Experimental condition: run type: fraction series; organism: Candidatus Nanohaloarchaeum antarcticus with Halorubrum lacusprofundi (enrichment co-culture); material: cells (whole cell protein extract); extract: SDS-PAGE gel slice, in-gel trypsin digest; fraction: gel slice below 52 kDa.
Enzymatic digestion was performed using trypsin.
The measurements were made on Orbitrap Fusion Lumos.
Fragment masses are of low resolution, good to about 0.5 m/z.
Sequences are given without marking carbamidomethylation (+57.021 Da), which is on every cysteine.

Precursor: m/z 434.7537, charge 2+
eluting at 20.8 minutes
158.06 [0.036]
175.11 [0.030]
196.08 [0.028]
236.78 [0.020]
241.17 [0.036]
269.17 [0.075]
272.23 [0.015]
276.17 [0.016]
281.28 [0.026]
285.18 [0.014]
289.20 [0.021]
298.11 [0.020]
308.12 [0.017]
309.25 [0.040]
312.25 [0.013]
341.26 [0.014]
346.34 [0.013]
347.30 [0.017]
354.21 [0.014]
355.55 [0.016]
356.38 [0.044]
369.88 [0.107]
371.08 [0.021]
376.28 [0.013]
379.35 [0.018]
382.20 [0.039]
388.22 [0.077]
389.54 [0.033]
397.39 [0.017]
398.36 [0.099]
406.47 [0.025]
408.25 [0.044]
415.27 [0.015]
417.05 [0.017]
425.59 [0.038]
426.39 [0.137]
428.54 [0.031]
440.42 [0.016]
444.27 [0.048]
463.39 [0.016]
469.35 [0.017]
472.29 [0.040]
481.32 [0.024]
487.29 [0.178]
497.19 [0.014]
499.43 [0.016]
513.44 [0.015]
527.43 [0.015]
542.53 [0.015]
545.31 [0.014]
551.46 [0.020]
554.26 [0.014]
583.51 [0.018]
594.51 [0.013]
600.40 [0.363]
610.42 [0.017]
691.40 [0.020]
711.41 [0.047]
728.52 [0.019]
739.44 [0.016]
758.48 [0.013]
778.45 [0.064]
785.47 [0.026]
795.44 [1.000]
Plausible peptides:
* GGPGKLSPR: probable, 85%
* another sequence or form: outside chance, 15%
Formula: C37H65N13O11 | Monoisotopic mass: 867.4926 Da | Error: +0.2 ppm | Explained intensity: 18% | Cleavages seen: 4 of 8 | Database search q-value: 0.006
Fragment annotation:
158.06 [0.036] y1-NH3+
175.11 [0.030] y1+
196.08 [0.028] ?
236.78 [0.020] ?
241.17 [0.036] a4+
269.17 [0.075] b4+
272.23 [0.015] ?
276.17 [0.016] ?
281.28 [0.026] ?
285.18 [0.014] ?
289.20 [0.021] ?
298.11 [0.020] ?
308.12 [0.017] ?
309.25 [0.040] ?
312.25 [0.013] ?
341.26 [0.014] ?
346.34 [0.013] ?
347.30 [0.017] ?
354.21 [0.014] ?
355.55 [0.016] ?
356.38 [0.044] ?
369.88 [0.107] ?
371.08 [0.021] ?
376.28 [0.013] ?
379.35 [0.018] ?
382.20 [0.039] ?
388.22 [0.077] ?
389.54 [0.033] ?
397.39 [0.017] ?
398.36 [0.099] ?
406.47 [0.025] y8++
408.25 [0.044] ?
415.27 [0.015] ?
417.05 [0.017] ?
425.59 [0.038] ?
426.39 [0.137] ?
428.54 [0.031] ?
440.42 [0.016] ?
444.27 [0.048] ?
463.39 [0.016] ?
469.35 [0.017] ?
472.29 [0.040] y4+
481.32 [0.024] ?
487.29 [0.178] ?
497.19 [0.014] ?
499.43 [0.016] ?
513.44 [0.015] ?
527.43 [0.015] ?
542.53 [0.015] ?
545.31 [0.014] ?
551.46 [0.020] ?
554.26 [0.014] ?
583.51 [0.018] ?
594.51 [0.013] ?
600.40 [0.363] y5+
610.42 [0.017] ?
691.40 [0.020] ?
711.41 [0.047] ?
728.52 [0.019] ?
739.44 [0.016] ?
758.48 [0.013] ?
778.45 [0.064] ?
785.47 [0.026] ?
795.44 [1.000] ?